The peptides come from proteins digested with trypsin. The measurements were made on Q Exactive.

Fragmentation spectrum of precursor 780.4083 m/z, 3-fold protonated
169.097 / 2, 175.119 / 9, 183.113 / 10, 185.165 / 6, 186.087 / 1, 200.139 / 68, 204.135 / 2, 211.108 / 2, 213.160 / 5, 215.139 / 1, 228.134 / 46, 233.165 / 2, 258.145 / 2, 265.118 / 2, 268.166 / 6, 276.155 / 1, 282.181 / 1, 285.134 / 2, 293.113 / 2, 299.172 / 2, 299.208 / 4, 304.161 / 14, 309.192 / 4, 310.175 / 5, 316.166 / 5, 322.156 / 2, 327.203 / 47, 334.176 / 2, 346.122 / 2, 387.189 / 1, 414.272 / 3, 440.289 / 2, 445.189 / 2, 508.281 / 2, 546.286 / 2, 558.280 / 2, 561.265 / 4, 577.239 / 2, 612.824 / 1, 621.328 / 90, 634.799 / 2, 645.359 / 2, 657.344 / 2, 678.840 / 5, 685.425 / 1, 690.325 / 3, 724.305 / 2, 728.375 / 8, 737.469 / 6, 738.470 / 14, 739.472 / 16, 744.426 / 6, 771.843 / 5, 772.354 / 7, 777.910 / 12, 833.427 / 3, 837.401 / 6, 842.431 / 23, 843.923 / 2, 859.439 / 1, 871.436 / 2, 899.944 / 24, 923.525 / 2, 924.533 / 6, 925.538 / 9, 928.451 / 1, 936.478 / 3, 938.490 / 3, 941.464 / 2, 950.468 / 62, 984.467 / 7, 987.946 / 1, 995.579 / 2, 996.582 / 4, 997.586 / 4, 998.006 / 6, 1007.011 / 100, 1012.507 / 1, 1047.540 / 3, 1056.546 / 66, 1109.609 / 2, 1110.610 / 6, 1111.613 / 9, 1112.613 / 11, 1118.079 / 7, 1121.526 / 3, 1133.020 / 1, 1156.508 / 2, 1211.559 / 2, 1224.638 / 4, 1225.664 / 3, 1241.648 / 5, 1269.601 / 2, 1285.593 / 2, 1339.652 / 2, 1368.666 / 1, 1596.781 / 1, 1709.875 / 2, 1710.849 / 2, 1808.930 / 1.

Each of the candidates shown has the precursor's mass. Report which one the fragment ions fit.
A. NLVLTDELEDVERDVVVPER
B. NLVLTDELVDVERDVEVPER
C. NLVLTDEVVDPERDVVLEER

Option C, NLVLTDEVVDPERDVVLEER. Matched ions (b and y): 12 for A, 11 for B and 19 for C.

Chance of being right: 0.99
Matched peaks:
y1+: 175.119
LV-CO internal: 185.165
a2+: 200.139
b2-NH3+: 211.108
LV internal: 213.160
LT internal: 215.139
b2+: 228.134
a3+: 299.208
y2+: 304.161
b3-H2O+: 309.192
b3-NH3+: 310.175
b3+: 327.203
TDE internal: 346.122
b4+: 440.289
TDEV internal: 445.189
y8++: 508.281
y4+: 546.286
y10++: 621.328
y5+: 645.359
y11++: 678.840
y12++: 728.375
y6+: 744.426
y13++: 777.910
y14-H2O++: 833.427
y14++: 842.431
y15++: 899.944
y16-H2O++: 941.464
y16++: 950.468
y17-H2O++: 998.006
y17++: 1007.011
y18-H2O++: 1047.540
y18++: 1056.546
y10+: 1241.648
y11-NH3+: 1339.652